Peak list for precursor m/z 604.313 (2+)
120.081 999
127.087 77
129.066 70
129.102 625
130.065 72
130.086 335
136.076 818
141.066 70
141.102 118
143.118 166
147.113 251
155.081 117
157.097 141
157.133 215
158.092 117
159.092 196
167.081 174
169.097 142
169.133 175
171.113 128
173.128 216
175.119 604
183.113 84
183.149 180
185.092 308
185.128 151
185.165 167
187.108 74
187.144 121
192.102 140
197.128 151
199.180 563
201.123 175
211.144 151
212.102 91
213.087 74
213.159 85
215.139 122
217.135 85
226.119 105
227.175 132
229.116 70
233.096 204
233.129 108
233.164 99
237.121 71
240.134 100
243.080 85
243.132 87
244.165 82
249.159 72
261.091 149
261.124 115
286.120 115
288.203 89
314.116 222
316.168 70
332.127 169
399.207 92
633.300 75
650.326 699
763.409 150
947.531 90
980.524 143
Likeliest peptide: EMALLPYTNR, 99%
Mods: none | Chemical formula: C53H86N14O16S | Intensity explained: 29% | Measured neutral mass: 1206.611 Da | Residues the ladder does not order: E1-M2, P6-N9
Explained peaks: {"175.119": "y1", "650.326": "y5", "763.409": "y6", "947.531": "y8", "261.091": "b2", "332.127": "b3", "158.092": "y1-17", "633.300": "y5-17", "243.080": "b2-18", "314.116": "b3-18", "233.096": "a2", "316.168": "int(MAL)", "136.076": "immonium Y"}

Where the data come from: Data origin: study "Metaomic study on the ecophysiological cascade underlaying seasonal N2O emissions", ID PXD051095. Long-term metaproteomics, resolved with metagenomes, was combined with ex situ kinetic tests to study the ecophysiology of a nitrous oxide (N2O)-emitting wastewater treatment plant community across seasons. The aim was to find the environmental and operational triggers of nitrification imbalance that lead to N2O emissions. Runs are activated sludge biomass samples collected over time. Conditions of this sample: organism: wastewater treatment plant microbial community; extract: total protein, tryptic peptides. The protease here was trypsin. Fragmentation: HCD; instrument: Q Exactive Plus.